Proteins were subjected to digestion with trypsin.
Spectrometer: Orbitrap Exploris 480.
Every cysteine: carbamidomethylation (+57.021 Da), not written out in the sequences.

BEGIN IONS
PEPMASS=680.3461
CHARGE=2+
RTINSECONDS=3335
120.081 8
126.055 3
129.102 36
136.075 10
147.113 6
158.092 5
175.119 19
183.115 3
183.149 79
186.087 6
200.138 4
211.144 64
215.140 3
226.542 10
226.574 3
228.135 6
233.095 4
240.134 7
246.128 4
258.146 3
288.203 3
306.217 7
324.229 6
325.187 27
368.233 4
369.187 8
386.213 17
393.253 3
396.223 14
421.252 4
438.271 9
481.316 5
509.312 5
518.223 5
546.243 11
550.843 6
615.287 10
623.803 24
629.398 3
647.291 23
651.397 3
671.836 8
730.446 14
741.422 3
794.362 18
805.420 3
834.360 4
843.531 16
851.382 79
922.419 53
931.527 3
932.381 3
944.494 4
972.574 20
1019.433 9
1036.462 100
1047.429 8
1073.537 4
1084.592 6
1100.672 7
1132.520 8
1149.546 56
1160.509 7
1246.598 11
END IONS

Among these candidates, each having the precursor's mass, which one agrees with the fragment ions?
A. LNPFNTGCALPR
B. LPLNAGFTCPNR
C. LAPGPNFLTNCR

B, peptide LPLNAGFTCPNR.

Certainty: very strong, 99%
Labelled peaks: y9 1036.46 | y7 851.38 | a2 183.15 | b2 211.14 | y10 1149.55 | y8 922.42 | PLN internal 325.19 | y11^2 623.80 | y5 647.29 | y1 175.12 | y6 794.36 | y3 386.21 | PLNA internal 396.22 | y11 1246.60 | y4 546.24 | y11-NH3^2 615.29 | y9-NH3 1019.43 | b4 438.27 | precursor-NH3^2 671.84 | y3-NH3 369.19 | y10-NH3 1132.52 | imm. F 120.08 | b3-H2O 306.22 | NA internal 186.09 | LN internal 228.14 | b3 324.23 | y1-NH3 158.09 | a5 481.32 | b5 509.31 | LN-CO internal 200.14 | y7-NH3 834.36